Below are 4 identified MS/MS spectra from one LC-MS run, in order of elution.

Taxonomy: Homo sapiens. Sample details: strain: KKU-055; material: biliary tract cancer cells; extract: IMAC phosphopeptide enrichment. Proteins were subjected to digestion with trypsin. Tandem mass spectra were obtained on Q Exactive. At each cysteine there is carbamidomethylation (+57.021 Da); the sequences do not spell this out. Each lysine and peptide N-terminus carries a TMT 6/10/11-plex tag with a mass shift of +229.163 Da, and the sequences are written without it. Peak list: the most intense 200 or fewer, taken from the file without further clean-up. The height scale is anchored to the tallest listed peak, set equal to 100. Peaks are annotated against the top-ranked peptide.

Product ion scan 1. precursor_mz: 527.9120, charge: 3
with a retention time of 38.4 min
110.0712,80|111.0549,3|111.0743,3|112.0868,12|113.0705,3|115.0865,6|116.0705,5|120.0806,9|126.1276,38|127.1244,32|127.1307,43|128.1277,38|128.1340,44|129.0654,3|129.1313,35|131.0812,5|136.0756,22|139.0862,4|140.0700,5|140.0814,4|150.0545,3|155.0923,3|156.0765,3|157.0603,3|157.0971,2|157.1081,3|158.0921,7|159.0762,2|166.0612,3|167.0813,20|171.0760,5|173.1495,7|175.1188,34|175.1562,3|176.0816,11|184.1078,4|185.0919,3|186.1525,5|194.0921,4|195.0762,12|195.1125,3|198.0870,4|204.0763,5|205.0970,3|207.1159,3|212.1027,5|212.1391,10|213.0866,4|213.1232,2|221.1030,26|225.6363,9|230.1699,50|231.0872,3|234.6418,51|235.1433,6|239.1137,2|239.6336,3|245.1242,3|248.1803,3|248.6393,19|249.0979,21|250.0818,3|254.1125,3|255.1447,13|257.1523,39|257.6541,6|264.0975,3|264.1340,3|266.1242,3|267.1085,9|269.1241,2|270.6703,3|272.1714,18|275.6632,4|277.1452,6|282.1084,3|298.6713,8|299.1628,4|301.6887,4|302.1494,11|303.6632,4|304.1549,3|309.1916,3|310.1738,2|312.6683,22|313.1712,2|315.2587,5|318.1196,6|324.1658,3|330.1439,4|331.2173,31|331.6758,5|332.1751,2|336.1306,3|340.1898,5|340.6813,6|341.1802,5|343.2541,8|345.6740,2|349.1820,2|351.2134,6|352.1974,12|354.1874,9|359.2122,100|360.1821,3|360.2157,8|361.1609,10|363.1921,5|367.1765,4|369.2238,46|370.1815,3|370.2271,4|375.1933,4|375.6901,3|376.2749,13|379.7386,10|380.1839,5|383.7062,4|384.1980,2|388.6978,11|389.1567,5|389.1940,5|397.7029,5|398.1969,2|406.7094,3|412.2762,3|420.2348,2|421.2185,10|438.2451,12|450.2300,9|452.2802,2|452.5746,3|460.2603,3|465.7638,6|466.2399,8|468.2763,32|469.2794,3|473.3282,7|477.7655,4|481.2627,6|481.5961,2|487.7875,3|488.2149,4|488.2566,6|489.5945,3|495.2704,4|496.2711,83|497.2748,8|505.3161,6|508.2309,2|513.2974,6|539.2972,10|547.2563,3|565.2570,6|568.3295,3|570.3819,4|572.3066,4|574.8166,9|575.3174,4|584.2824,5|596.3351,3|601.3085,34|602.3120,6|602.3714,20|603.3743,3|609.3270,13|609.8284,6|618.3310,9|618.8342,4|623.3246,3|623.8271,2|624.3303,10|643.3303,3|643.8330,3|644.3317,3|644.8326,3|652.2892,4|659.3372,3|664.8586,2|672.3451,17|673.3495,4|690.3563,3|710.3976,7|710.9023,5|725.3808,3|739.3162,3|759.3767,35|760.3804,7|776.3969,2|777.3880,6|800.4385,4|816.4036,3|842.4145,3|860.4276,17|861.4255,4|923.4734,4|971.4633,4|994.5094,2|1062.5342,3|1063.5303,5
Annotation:
mz,ion
175.1188,y1 +R
272.1714,y2 +P
369.2238,y3 +P
359.2122,b1 +E
496.2711,b2 +H
248.6393,b2 2+
624.3303,b3 +Q
312.6683,b3 2+
725.3808,b4 +T
363.1921,b4 2+
406.7094,b5 2+ +S
157.1081,y1-H2O
158.0921,y1-NH3
255.1447,y2-NH3
351.2134,y3-H2O
352.1974,y3-NH3
438.2451,y4-H3PO4
601.3085,y5-H3PO4
672.3451,y6-H3PO4
759.3767,y7-H3PO4
860.4276,y8-H3PO4
239.6336,b2-H2O 2+
303.6632,b3-H2O 2+
304.1549,b3-NH3 2+
354.1874,b4-H2O 2+
397.7029,b5-H2O 2+
398.1969,b5-NH3 2+
331.2173,a1
468.2763,a2
596.3351,a3
131.0812,internal SA-CO
159.0762,internal SA
195.1125,internal PP
266.1242,internal HQ
110.0712,imm H
112.0868,imm R-NH3
136.0756,imm Y
230.1699,cleaved tag
126.1276,reporter
127.1244,reporter
127.1307,reporter
128.1277,reporter
128.1340,reporter
129.1313,reporter
111.0743,imm H 13C
313.1712,b3 2+ 13C
360.2157,b1 13C
370.2271,y3 13C
469.2794,a2 13C
497.2748,b2 13C
602.3120,y5-H3PO4 13C
673.3495,y6-H3PO4 13C
760.3804,y7-H3PO4 13C
861.4255,y8-H3PO4 13C
Ranked matches:
1. EHQTSAYS[Phospho]PPR: firm
Intensity explained: 56%
Backbone bonds with an ion: 8 of 10
Species: Homo sapiens
Stretches of unproven order: A6-S8

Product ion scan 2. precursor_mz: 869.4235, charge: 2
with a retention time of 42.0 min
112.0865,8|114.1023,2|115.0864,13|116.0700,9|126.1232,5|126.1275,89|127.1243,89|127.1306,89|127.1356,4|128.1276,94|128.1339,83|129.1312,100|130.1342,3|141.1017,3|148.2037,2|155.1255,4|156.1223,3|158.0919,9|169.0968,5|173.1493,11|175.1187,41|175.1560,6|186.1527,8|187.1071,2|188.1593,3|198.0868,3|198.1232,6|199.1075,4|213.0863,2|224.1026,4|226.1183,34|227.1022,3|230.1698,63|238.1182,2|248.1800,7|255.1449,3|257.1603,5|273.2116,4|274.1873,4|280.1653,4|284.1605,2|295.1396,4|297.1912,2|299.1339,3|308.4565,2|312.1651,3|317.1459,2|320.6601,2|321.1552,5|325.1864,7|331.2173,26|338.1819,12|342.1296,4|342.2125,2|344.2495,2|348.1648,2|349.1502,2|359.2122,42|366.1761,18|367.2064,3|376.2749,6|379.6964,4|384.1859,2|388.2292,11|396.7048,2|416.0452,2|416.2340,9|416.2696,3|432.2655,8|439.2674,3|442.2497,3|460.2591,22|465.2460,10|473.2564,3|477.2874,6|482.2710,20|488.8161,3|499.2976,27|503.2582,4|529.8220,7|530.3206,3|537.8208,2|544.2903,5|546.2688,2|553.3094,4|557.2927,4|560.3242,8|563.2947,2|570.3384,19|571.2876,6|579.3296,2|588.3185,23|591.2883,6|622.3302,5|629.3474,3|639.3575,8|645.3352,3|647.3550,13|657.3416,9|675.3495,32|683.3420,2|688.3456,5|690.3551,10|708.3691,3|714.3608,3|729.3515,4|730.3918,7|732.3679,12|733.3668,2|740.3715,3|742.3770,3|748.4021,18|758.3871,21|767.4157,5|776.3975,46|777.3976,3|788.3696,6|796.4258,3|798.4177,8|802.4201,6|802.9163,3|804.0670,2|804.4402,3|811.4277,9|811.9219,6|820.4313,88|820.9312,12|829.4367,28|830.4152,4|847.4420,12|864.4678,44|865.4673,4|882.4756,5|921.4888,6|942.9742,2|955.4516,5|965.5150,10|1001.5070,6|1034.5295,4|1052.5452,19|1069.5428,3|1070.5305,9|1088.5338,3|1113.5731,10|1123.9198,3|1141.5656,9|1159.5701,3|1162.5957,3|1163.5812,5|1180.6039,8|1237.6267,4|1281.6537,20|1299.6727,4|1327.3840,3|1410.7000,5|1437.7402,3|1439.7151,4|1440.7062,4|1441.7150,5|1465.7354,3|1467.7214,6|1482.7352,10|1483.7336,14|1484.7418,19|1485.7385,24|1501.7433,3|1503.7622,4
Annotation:
mz,ion
175.1187,y1 +R
274.1873,y2 +V
499.2976,y4 +PQ
570.3384,y5 +A
359.2122,b1 +E
460.2591,b2 +T
588.3185,b3 +Q
675.3495,b4 +S
776.3975,b5 +T
1001.5070,b7 +PQ
158.0919,y1-NH3
257.1603,y2-NH3
482.2710,y4-NH3
553.3094,y5-NH3
639.3575,y6-H3PO4
767.4157,y7-H3PO4
864.4678,y8-H3PO4
965.5150,y9-H3PO4
1052.5452,y10-H3PO4
1180.6039,y11-H3PO4
1281.6537,y12-H3PO4
442.2497,b2-H2O
571.2876,b3-NH3
657.3416,b4-H2O
758.3871,b5-H2O
1070.5305,b8-H3PO4
1141.5656,b9-H3PO4
1465.7354,b12-H3PO4
331.2173,a1
432.2655,a2
560.3242,a3
647.3550,a4
748.4021,a5
820.4313,prec-H3PO4 2+
141.1017,internal AP-CO
169.0968,internal AP
198.1232,internal PQ-CO
199.1075,internal TP
226.1183,internal PQ
299.1339,internal TQS-H2O
317.1459,internal TQS
325.1864,internal PQV
112.0865,imm R-NH3
230.1698,cleaved tag
126.1232,reporter
126.1275,reporter
127.1243,reporter
127.1306,reporter
127.1356,reporter
128.1276,reporter
128.1339,reporter
129.1312,reporter
130.1342,reporter
777.3976,b5 13C
820.9312,prec-H3PO4 2+ 13C
865.4673,y8-H3PO4 13C
Ranked matches:
1. ETQSTPQS[Phospho]APQVR: firm
Intensity explained: 70%
Backbone bonds with an ion: 10 of 12
Species: Homo sapiens
Stretches of unproven order: P6-Q7, P10-Q11

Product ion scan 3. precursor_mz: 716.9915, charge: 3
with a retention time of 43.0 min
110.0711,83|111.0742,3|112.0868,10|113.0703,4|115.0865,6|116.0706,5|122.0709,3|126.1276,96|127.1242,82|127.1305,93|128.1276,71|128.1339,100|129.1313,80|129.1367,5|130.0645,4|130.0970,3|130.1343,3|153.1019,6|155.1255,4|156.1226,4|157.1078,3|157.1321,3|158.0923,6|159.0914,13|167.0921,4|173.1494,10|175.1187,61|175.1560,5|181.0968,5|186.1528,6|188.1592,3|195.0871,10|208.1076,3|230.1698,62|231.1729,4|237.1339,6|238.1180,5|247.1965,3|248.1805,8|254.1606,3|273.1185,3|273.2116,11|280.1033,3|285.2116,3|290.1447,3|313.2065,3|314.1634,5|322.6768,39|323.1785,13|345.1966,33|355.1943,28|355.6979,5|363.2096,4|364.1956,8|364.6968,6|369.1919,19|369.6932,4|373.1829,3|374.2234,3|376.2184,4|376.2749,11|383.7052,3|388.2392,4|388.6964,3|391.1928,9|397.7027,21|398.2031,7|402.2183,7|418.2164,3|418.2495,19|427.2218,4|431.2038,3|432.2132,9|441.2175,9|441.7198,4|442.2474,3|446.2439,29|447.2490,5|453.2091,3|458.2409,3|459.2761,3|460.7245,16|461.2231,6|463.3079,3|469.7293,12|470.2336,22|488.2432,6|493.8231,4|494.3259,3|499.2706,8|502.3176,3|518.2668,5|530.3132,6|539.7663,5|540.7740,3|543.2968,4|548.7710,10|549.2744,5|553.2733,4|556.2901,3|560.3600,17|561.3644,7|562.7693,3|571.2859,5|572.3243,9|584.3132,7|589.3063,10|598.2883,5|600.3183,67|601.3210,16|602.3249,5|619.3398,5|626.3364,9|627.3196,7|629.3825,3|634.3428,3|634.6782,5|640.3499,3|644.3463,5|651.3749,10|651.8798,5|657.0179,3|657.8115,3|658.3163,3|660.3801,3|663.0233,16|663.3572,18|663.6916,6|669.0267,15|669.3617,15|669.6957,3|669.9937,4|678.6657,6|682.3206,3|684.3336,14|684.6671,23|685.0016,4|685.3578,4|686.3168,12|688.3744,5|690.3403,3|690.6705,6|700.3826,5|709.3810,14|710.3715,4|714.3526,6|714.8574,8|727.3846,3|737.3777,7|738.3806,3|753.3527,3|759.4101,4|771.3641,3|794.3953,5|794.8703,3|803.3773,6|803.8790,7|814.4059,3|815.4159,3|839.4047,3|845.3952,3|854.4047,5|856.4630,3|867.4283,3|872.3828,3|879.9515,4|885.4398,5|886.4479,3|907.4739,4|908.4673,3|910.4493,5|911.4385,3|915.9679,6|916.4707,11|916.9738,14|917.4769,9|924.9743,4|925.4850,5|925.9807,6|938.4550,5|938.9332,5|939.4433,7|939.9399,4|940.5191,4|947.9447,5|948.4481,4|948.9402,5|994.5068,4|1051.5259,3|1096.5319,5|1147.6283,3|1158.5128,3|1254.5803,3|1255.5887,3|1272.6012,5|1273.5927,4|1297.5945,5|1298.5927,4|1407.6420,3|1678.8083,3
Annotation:
mz,ion
175.1187,y1 +R
290.1447,y2 +D
391.1928,y3 +T
644.3463,y5 +PR
322.6768,y5 2+
345.1966,b1 +D
446.2439,b2 +T
543.2968,b3 +P
600.3183,b4 +G
737.3777,b5 +H
369.1919,b5 2+
794.3953,b6 +G
397.7027,b6 2+
441.2175,b7 2+ +S
938.4550,b8 +G
469.7293,b8 2+
562.7693,b9 2+ +W
598.2883,b10 2+ +A
157.1078,y1-H2O
158.0923,y1-NH3
273.1185,y2-NH3
373.1829,y3-H2O
626.3364,y5-H2O
627.3196,y5-NH3
314.1634,y5-NH3 2+
727.3846,y6-H3PO4
364.1956,y6-H3PO4 2+
657.8115,y12-H3PO4 2+
803.3773,y15-H3PO4 2+
388.6964,b6-H2O 2+
432.2132,b7-H2O 2+
460.7245,b8-H2O 2+
1407.6420,b12-H3PO4
938.9332,b16-H3PO4 2+
418.2495,a2
572.3243,a4
709.3810,a5
684.3336,prec-H3PO4 3+
167.0921,internal GH-CO
195.0871,internal GH
254.1606,internal PR
470.2336,internal PRTD
110.0711,imm H
112.0868,imm R-NH3
159.0914,imm W
230.1698,cleaved tag
126.1276,reporter
127.1242,reporter
127.1305,reporter
128.1276,reporter
128.1339,reporter
129.1313,reporter
129.1367,reporter
130.1343,reporter
111.0742,imm H 13C
231.1729,cleaved tag 13C
323.1785,y5 2+ 13C
364.6968,y6-H3PO4 2+ 13C
369.6932,b5 2+ 13C
398.2031,b6 2+ 13C
441.7198,b7 2+ 13C
447.2490,b2 13C
461.2231,b8-H2O 2+ 13C
601.3210,b4 13C
602.3249,b4 13C2
658.3163,y12-H3PO4 2+ 13C
684.6671,prec-H3PO4 3+ 13C
685.0016,prec-H3PO4 3+ 13C2
738.3806,b5 13C
803.8790,y15-H3PO4 2+ 13C
939.4433,b16-H3PO4 2+ 13C
939.9399,b16-H3PO4 2+ 13C2
Ranked matches:
1. DTPGHGSGWAET[Phospho]PRTDR: firm
Intensity explained: 66%
Backbone bonds with an ion: 14 of 16
Species: Homo sapiens
Stretches of unproven order: E11-T12, P13-R14

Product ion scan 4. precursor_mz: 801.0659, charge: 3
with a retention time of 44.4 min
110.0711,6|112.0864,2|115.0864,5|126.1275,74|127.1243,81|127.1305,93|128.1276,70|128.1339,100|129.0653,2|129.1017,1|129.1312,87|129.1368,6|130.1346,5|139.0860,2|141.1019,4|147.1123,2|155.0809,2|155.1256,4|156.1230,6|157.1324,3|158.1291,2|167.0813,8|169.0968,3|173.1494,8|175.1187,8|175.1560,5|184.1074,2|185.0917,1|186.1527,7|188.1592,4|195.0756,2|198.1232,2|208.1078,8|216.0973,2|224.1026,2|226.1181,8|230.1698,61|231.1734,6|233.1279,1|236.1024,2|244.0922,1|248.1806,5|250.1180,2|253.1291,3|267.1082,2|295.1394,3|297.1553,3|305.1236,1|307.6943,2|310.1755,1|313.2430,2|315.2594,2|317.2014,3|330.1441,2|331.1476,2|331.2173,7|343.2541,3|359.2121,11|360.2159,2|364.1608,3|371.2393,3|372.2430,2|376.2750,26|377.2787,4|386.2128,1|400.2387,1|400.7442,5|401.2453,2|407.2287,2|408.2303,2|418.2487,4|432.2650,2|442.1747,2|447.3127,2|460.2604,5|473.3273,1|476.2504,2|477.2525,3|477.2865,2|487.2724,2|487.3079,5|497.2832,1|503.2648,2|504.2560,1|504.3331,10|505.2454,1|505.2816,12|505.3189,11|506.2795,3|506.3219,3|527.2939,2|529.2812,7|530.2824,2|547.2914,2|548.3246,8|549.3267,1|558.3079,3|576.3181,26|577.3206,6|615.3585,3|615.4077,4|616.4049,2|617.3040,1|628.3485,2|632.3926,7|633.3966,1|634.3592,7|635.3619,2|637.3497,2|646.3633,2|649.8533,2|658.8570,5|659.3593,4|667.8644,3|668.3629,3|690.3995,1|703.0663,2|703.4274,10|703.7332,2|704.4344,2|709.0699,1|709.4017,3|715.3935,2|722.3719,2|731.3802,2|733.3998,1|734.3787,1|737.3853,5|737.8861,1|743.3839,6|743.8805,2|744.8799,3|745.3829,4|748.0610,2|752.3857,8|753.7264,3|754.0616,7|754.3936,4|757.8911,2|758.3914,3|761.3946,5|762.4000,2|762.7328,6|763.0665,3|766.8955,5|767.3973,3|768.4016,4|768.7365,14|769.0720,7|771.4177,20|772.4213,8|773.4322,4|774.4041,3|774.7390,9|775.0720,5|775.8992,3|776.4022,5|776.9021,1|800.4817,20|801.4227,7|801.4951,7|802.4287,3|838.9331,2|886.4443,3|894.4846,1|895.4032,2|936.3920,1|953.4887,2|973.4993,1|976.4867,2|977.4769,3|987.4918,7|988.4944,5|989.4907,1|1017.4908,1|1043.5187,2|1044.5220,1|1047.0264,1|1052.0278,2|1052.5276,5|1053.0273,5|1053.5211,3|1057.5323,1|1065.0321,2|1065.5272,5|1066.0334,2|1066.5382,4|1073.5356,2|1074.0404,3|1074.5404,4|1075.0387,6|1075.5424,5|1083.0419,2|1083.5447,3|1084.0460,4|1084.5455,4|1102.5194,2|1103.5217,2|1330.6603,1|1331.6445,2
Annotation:
mz,ion
376.2750,y1 +K
505.3189,y2 +E
634.3592,y3 +E
771.4177,y4 +H
386.2128,y4 2+
886.4443,y5 +D
987.4918,y6 +T
1102.5194,y7 +D
359.2121,b1 +E
460.2604,b2 +T
547.2914,b3 +S
646.3633,b4 +V
487.3079,y2-H2O
529.2812,b3-H2O
628.3485,b4-H2O
658.8570,b8-H3PO4 2+
766.8955,b10-H3PO4 2+
331.2173,a1
432.2650,a2
768.4016,prec-H3PO4 3+
110.0711,imm H
230.1698,cleaved tag
126.1275,reporter
127.1243,reporter
127.1305,reporter
128.1276,reporter
128.1339,reporter
129.1312,reporter
129.1368,reporter
130.1346,reporter
231.1734,cleaved tag 13C
360.2159,b1 13C
377.2787,y1 13C
506.3219,y2 13C
530.2824,b3-H2O 13C
635.3619,y3 13C
659.3593,b8-H3PO4 2+ 13C
767.3973,b10-H3PO4 2+ 13C
772.4213,y4 13C
988.4944,y6 13C
989.4907,y6 13C2
1103.5217,y7 13C
Ranked matches:
1. ETSVS[Phospho]KEDTDHEEK: good
Intensity explained: 58%
Backbone bonds with an ion: 11 of 13
Species: Homo sapiens
Stretches of unproven order: S5-E7